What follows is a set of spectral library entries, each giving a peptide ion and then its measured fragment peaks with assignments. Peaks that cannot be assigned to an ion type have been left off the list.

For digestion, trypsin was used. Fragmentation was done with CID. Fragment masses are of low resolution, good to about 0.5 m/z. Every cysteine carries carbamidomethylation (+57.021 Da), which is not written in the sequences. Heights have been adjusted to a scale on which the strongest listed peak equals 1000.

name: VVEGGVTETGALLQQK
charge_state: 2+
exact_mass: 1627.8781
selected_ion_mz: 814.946
516.27: 551 y4
541.23: 281 b6
683.36: 231 y6-NH3
700.37: 241 y6
715.77: 1000 y14²⁺
757.37: 565 y7
765.32: 323 y15²⁺
771.42: 265 b8
805.69: 399 precursor-H2O²⁺
858.44: 572 y8
987.54: 434 y9
1088.61: 852 y10
1089.58: 440 y10 iso1
1113.57: 368 b12
1226.64: 503 b13
1354.73: 377 b14
//
P(correct): 0.99